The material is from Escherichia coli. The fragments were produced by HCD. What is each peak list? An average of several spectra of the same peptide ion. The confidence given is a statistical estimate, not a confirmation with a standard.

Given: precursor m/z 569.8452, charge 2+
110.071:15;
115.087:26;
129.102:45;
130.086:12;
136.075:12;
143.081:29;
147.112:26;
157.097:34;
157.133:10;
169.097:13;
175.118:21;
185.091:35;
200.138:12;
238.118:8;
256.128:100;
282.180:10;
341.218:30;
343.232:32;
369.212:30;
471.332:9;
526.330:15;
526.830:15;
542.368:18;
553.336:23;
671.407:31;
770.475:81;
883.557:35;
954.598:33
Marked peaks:
- 147.112: y1+ +K
- 343.232: y3+ +PV
- 471.332: y4+ +K
- 542.368: y5+ +A
- 671.407: y6+ +E
- 770.475: y7+ +V
- 883.557: y8+ +I
- 954.598: y9+ +A
- 526.330: y10++ +P
- 185.091: b2+ +SP
- 256.128: b3+ +A
- 369.212: b4+ +I
- 129.102: y1-H2O+
- 130.086: y1-NH3+
- 238.118: b3-H2O+
- 157.097: a2+
- 341.218: a4+
- 169.097: int(PA)
- 200.138: int(AK)
- 282.180: int(PAI)
- 526.830: y10++ isotope
Matches: {"SPAIVEAKPVK": "99%"}
Mods: none
Calculated monoisotopic mass: 1137.6758 Da
Order not fixed by the main ion series: P9-V10